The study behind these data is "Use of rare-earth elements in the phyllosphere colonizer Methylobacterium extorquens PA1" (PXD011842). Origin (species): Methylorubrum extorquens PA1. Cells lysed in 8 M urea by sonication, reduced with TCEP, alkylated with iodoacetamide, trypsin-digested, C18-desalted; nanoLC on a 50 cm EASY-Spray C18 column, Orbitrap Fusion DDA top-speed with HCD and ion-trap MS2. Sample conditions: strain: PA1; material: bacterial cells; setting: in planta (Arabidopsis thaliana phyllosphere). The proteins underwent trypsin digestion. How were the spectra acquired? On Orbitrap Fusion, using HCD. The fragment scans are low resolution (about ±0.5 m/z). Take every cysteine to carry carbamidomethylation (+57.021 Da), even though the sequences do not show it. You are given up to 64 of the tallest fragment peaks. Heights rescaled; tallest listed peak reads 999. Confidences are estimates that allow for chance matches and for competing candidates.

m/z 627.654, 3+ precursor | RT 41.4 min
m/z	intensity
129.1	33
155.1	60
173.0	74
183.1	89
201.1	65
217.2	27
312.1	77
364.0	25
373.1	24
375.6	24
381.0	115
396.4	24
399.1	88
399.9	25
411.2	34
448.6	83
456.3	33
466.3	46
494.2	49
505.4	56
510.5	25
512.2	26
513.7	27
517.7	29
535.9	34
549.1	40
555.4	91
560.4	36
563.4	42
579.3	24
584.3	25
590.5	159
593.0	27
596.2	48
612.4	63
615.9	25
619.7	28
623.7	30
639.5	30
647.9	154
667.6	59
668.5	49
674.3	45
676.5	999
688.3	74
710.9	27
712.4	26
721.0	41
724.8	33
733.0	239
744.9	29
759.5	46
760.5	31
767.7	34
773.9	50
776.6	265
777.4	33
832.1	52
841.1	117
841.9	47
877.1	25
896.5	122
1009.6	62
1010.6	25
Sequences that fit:
- EAESLGDAVLHAQEAGRK [99%]
PTMs: none; Elemental formula: C78H129N25O29; Calculated mass: 1879.9388 Da; Intensity explained: 62%; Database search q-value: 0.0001; Observed mass: 1879.940 Da; Order taken from the database: E1-A2, A8-V9, E14-K18
What each peak is:
  560.4 y5
  688.3 y6
  759.5 y7
  896.5 y8
  448.6 y8 2+
  1009.6 y9
  505.4 y9 2+
  590.5 y11 2+
  647.9 y12 2+
  676.5 y13 2+
  733.0 y14 2+
  776.6 y15 2+
  841.1 y16 2+
  201.1 b2
  129.1 y1-H2O
  183.1 b2-H2O
  399.1 b4-H2O
  173.0 a2
  399.9 b4-H2O M+1
  1010.6 y9 M+1